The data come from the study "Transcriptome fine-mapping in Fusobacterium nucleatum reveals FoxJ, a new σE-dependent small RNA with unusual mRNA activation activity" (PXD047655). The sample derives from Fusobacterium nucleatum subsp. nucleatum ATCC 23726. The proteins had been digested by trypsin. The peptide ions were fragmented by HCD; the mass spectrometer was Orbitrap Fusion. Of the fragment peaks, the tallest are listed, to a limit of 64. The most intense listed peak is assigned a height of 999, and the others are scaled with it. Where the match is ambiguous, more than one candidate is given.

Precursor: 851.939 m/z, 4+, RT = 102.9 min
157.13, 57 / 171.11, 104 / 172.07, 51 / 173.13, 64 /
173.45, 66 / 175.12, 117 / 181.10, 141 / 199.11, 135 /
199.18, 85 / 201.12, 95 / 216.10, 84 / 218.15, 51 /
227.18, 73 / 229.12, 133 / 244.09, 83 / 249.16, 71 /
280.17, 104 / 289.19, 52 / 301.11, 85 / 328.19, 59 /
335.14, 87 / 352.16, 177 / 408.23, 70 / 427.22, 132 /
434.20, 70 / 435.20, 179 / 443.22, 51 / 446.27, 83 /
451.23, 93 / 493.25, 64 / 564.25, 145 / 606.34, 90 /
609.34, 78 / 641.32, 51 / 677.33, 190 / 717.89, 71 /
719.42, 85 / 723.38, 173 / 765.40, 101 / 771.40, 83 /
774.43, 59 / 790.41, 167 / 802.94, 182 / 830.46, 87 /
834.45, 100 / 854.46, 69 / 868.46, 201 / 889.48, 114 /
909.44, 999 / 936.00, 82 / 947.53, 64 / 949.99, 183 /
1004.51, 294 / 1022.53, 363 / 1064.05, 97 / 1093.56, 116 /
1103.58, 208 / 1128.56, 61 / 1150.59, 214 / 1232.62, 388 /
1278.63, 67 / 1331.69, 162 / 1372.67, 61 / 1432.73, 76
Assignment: AINHGLIDLSGK(+14.02)NSIGMYLDQGAIGENYGTIR, 80%
Precursor neutral mass: 3403.727 Da
Fragment assignments: 157.13: a2+, 171.11: internal GL, 173.13: internal LS-CO, 175.12: y1+, 199.18: internal LI-CO, 201.12: internal LS, 216.10: internal DQ-CO, 227.18: internal LI, 229.12: internal ID, 244.09: internal DQ, 301.11: internal DQG, 335.14: internal NYG, 446.27: y4+, 493.25: b5+, 606.34: b6+, 609.34: y5+, 717.89: b14++, 719.42: b7+, 723.38: y6+, 771.40: b22+++, 774.43: b15++, 802.94: b16++, 834.45: b8+, 868.46: b17++, 909.44: y8+, 947.53: b9+, 949.99: b18++, 1004.51: y9-H2O+, 1022.53: y9+, 1064.05: b20++, 1093.56: y10+, 1150.59: y11+